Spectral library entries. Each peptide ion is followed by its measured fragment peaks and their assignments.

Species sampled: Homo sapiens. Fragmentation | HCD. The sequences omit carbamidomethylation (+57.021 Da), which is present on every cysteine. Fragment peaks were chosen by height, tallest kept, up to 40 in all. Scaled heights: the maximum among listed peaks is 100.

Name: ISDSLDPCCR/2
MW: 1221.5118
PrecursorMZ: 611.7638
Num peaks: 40
86.097 100 imm(L/I)
89.098 4
101.071 4
102.055 6
110.071 8
129.102 4
133.043 6 imm(C(cam))
135.122 7
136.076 28
173.128 16 a2
175.119 14 y1
181.139 4
183.112 4 b2-H2O
187.108 6
201.123 15 b2
203.066 7 SD internal
215.139 23
243.134 19
272.088 5 SDS-H2O internal
290.098 7 SDS internal
298.139 6 b3-H2O
316.150 6 b3
385.172 8 b4-H2O
403.183 6 b4
448.216 4
517.309 4
575.210 5 y4-NH3
576.275 7
592.233 91 y4
646.350 5
689.357 10
707.260 17 y5
775.394 6
820.344 6 y6
852.424 5
907.373 13 y7
909.442 12
980.478 32
1022.402 18 y8
1109.432 21 y9
ID confidence: 99%

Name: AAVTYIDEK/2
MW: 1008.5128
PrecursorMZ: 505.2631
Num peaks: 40
115.087 25 a2
129.103 10 y1-H2O
136.076 9 imm(Y)
143.082 38 b2
143.118 6
147.113 9 y1
149.045 3
167.056 9
173.129 12 VT-CO internal
197.129 15
201.123 15 VT internal
237.123 9 TY-CO internal
240.134 3
242.150 13 b3
258.145 20 y2-H2O
265.118 13 TY internal
276.155 37 y2
299.062 22
300.061 18
301.060 23
325.186 3 b4-H2O
343.196 5 b4
346.177 7
361.024 8
391.182 33 y3
417.035 11
418.994 8
441.667 7
455.683 3
456.675 3
464.959 6
489.635 3
493.229 6 TYID internal
521.220 5 YIDE internal
667.330 55 y5
750.368 6 y6-H2O
768.377 100 y6
849.432 3 y7-H2O
867.446 41 y7
939.480 3
ID confidence: 99%

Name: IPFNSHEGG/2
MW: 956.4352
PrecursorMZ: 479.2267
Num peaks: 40
110.072 4 imm(H)
120.081 4 imm(F)
169.061 3
183.150 7 a2
211.145 7 b2
217.134 19 PF-CO internal
225.099 3 SH internal
232.141 5
244.094 8 y3-H2O
245.129 9 PF internal
267.110 3 HE internal
278.139 6
292.135 6
339.140 3 NSH internal
342.660 6
356.657 22
359.173 3 PFN internal
385.167 6
399.163 12 y4
413.684 3
414.175 3 y8-NH3(2+)
422.684 100 y8(2+)
446.204 2 PFNS internal
458.215 3
468.186 6 y5-H2O
486.199 10 y5
555.270 7
565.254 3
582.226 3 y6-H2O
583.269 9
600.239 25 y6
615.254 11
672.275 3
712.306 10 PFNSHE internal
729.295 3 y7-H2O
747.307 40 y7
769.330 3
826.346 3 y8-H2O
827.339 3 y8-NH3
844.360 35 y8
ID confidence: 99%

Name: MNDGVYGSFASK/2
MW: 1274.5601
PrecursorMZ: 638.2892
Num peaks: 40
111.055 4
120.082 9 imm(F)
129.103 9 y1-H2O
136.077 5 imm(Y)
147.114 4 y1
201.070 11
221.093 3 YG internal
229.065 15 b2-NH3
230.079 19 ND internal
234.146 15 y2
246.091 19 b2
272.124 3 DGV internal
287.100 15 NDG internal
292.130 4 GSF internal
305.183 15 y3
323.134 4
344.092 10 b3-NH3
358.174 3
361.118 11 b3
363.167 5 GSFA internal
369.141 3
373.119 9
386.167 9 NDGV internal
401.114 25 b4-NH3
418.140 9 b4
444.221 11
452.250 10 y4
454.179 9
455.161 3
472.187 10
539.284 10 y5
595.264 3
596.304 39 y6
741.367 5
759.369 100 y7
858.443 9 y8
913.672 3
915.460 25 y9
1030.485 30 y10
1144.531 12 y11
ID confidence: 99%

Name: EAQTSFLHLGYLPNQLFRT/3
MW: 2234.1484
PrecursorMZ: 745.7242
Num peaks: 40
101.071 32 imm(Q)
102.055 15 a1
110.072 28 imm(H)
120.081 56 imm(F)
129.102 21
130.087 13
136.076 63 imm(Y)
147.113 16
155.082 12
173.092 15 a2
183.076 20 b2-H2O
187.108 11
199.181 18
200.104 12 AQ internal
201.123 12
212.104 12 PN internal
219.149 10
249.160 16
311.137 23 b3-H2O
423.237 12 y3
429.726 11 y7-NH3(2+)
438.240 41 y7(2+)
536.318 12 y4
542.302 16
664.377 10 y5
778.423 19 y6
875.474 100 y7
903.484 12 y15(2+)
904.483 12
954.020 22 y16(2+)
954.508 16
988.554 10 y8
994.998 14
995.503 18
1010.524 12
1066.518 15 b10-H2O
1208.644 26 y10
1229.588 13 b11-H2O
1230.574 12 b11-NH3
1321.716 10 y11
ID confidence: 99%